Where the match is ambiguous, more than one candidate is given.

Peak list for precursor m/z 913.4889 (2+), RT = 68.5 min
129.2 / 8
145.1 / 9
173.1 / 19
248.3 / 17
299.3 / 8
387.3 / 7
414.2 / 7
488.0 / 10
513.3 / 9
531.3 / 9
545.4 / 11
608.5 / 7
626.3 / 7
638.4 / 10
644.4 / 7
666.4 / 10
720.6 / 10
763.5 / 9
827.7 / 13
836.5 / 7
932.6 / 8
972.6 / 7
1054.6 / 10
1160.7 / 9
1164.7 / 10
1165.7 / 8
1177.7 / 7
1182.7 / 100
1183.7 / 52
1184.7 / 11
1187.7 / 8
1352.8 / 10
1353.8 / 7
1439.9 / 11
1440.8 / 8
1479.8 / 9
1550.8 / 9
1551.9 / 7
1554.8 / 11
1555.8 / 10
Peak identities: -
Peptide: unknown
Observed mass: 1824.963 Da

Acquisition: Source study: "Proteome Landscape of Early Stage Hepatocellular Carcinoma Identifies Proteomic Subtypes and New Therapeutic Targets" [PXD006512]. Organism of origin: Homo sapiens. Digestion enzyme: trypsin. The peptide ions were fragmented by HCD; the mass spectrometer was Orbitrap Fusion. Fragment m/z values are accurate only to about 0.5.